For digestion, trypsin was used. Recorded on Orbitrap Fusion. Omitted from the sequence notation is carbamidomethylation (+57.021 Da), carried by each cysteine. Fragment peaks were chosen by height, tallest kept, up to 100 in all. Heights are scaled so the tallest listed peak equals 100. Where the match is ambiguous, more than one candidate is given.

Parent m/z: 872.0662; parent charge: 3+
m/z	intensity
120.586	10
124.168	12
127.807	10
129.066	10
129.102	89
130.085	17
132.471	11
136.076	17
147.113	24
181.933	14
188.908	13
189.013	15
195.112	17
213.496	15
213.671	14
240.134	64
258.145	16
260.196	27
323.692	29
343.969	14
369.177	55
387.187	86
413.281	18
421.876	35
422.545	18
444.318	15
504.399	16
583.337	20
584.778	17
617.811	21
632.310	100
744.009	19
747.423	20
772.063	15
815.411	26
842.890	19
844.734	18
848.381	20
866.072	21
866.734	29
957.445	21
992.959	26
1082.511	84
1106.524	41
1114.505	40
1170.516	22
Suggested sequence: EKEPM[Oxidation]ANTQDYGKDEDSSEALLK - fairly high
Mass error: +0.6 ppm | Matched intensity: 51% | Bond coverage: 8 of 22 | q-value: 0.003 | Measured neutral mass: 2613.177 Da
Assigned peaks:
129.102  y1-H2O
130.085  y1-NH3
136.076  imm Y
147.113  y1
240.134  b2-H2O
258.145  b2
260.196  y2
369.177  b3-H2O
387.187  b3
444.318  y4
617.811  y11^2
747.423  y7
1082.511  y20-CH4SO^2
1106.524  y10
1114.505  y20^2
1170.516  y21-NH3^2